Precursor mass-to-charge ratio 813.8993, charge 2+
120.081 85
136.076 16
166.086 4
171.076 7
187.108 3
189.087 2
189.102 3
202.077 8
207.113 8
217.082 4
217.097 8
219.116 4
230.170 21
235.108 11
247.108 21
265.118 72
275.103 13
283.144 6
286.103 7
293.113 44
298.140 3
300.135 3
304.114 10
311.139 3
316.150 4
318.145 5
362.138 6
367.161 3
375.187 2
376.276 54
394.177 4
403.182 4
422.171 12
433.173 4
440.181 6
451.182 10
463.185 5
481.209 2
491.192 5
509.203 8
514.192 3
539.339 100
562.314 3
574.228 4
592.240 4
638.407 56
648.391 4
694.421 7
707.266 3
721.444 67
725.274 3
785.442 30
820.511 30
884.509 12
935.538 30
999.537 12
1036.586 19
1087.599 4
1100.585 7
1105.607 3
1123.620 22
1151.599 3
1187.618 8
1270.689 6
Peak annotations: 376.28: y1 +K[TMT6plex] | 539.34: y2 +Y | 638.41: y3 +V | 785.44: y4 +M[Oxidation] | 884.51: y5 +V | 999.54: y6 +D | 1100.59: y7 +T | 1187.62: y8 +S | 293.11: b2 +EY | 440.18: b3 +F | 721.44: y4-64 | 820.51: y5-64 | 935.54: y6-64 | 1036.59: y7-64 | 1123.62: y8-64 | 1270.69: y9-64 | 275.10: b2-18 | 422.17: b3-18 | 509.20: b4-18 | 725.27: b6-18 | 265.12: a2 | 171.08: int(ST-18) | 189.09: int(ST) | 207.11: int(FS-28) | 217.08: int(TD) | 217.10: int(FS-18) | 235.11: int(FS) | 283.14: int(YF-28) | 286.10: int(STD-18) | 298.14: int(TDV-18) | 304.11: int(STD) | 311.14: int(YF) | 316.15: int(TDV) | 362.14: int(DVM[Oxidation]) | 403.18: int(STDV) | 451.18: int(FSTD) | 463.19: int(TDVM[Oxidation]) | 120.08: F immonium | 136.08: Y immonium | 230.17: tag ion
Putative peptide: EYFSTDVM[Oxidation]VYK[TMT6plex]
Confidence: 0.99
Theoretical neutral mass: 1625.7850 Da; Precursor error: -0.6 ppm; Share of listed intensity explained: 88%; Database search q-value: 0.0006; Precursor neutral mass: 1625.784 Da

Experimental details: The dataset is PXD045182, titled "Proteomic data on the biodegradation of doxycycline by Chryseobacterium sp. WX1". Material from Chryseobacterium sp. P567 was analysed. Sample conditions: strain: WX1; material: cells; time: 24 h; medium: doxycycline degradation medium. Digestion enzyme: trypsin. MS2 spectra: HCD, acquired on Orbitrap Exploris 480.